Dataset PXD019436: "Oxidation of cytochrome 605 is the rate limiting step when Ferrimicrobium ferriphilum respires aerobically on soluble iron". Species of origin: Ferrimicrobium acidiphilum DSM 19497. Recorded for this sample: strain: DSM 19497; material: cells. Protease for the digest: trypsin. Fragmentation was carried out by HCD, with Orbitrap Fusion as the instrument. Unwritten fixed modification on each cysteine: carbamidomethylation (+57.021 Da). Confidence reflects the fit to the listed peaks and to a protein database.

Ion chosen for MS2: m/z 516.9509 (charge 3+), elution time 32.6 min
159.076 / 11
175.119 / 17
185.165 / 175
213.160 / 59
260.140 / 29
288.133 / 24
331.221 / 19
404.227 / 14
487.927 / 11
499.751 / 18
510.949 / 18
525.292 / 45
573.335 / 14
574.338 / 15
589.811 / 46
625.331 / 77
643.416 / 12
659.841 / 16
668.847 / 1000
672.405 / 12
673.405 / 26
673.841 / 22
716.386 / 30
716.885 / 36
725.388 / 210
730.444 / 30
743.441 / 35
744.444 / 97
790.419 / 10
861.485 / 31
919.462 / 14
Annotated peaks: 175.12 [y1 +R], 331.22 [y2 +R], 404.23 [y6^2], 525.29 [y8^2 +IE], 589.81 [y9^2 +E], 625.33 [y10^2 +A], 668.85 [y11^2 +S], 725.39 [y12^2 +L], 213.16 [b2 +VL], 790.42 [y6-NH3], 919.46 [y7-NH3], 659.84 [y11-H2O^2], 716.39 [y12-H2O^2], 185.17 [a2], 510.95 [parent-H2O^3], 159.08 [internal-SA], 716.89 [y12-H2O^2 isotope]
Potential peptides:
  VLSAEIEALYERR (confident, 99%)
Calculated monoisotopic mass: 1547.8308 Da; Mass error: +0.1 ppm; Share of listed intensity explained: 83%; From protein: 2,3,4,5-tetrahydropyridine-2,6-dicarboxylate N-succinyltransferase (dapD, A0A0D8FWR3); Observed mass: 1547.831 Da